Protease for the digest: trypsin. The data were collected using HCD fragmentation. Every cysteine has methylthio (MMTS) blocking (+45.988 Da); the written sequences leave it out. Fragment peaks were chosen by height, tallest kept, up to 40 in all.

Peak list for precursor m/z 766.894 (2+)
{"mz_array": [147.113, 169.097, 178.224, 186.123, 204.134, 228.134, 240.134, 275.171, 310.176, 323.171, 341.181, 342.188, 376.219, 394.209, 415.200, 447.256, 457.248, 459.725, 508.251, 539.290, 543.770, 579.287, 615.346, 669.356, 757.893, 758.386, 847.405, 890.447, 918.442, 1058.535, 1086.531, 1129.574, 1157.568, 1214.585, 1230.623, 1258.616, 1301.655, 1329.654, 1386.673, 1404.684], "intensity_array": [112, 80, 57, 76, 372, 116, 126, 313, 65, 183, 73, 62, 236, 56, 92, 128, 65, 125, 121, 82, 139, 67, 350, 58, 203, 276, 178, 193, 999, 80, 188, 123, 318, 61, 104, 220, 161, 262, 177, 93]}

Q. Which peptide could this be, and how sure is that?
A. RANPYSSAAPAATAGK - 0.99

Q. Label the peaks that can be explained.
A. 147.11 -> y1; 169.10 -> AP internal; 186.12 -> y2-H2O; 204.13 -> y2; 240.13 -> AAP internal; 275.17 -> y3; 341.18 -> PAAT internal; 342.19 -> b3; 376.22 -> y4; 415.20 -> b8-H2O^2; 447.26 -> y5; 459.73 -> b9^2; 508.25 -> b10^2; 543.77 -> b11^2; 579.29 -> b12^2; 615.35 -> y7; 669.36 -> y8-NH3; 757.89 -> parent-H2O^2; 758.39 -> parent-NH3^2; 847.41 -> b8; 890.45 -> a9; 918.44 -> b9; 1058.54 -> a11; 1086.53 -> b11; 1129.57 -> a12; 1157.57 -> b12; 1230.62 -> a13; 1258.62 -> b13; 1301.66 -> a14; 1329.65 -> b14; 1386.67 -> b15

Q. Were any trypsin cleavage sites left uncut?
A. 1 missed, following R1.

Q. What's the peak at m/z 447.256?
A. You are looking at y5 at m/z 447.256, which corresponds to the last 5 residues (ATAGK), charge 1+.

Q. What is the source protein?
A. MORC family CW-type zinc finger protein 4 (Morc4, Q8BMD7), residues 724 to 739.

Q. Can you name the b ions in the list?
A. b3, b8, b9, b10, b11, b12, b13, b14 and b15.